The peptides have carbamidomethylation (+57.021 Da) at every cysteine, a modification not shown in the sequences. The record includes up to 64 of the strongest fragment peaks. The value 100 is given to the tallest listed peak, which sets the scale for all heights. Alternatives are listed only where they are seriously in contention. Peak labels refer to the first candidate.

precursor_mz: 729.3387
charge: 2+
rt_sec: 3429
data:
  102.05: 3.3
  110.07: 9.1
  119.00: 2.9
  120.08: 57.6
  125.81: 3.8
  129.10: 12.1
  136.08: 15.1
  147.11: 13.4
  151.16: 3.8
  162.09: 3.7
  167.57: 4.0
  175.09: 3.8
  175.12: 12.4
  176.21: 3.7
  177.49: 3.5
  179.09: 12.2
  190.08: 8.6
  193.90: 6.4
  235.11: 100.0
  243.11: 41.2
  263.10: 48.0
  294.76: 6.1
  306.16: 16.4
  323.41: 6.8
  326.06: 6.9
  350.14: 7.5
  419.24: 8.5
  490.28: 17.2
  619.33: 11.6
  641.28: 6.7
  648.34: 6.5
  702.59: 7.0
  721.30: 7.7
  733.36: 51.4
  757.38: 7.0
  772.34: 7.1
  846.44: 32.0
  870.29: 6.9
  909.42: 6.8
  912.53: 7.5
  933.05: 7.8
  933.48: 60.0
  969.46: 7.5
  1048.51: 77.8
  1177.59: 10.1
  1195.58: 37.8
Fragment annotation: 175.12: y1 +R, 306.16: y2 +M, 419.24: y3 +I, 490.28: y4 +A, 619.33: y5 +E, 733.36: y6 +N, 846.44: y7 +L, 933.48: y8 +S, 1048.51: y9 +D, 1195.58: y10 +F, 263.10: b2 +DF, 235.11: a2, 350.14: internal FDS, 102.05: E immonium, 120.08: F immonium
Rank 1: DFFDSLNEAIMR (99%)
PTMs: none
Theoretical neutral mass: 1456.6657 Da
Bond coverage: 10 of 11
Stretches of unproven order: D1-F2

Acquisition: Experimental condition: run type: standard. Precursors were fragmented using HCD. Material: synthetic peptides.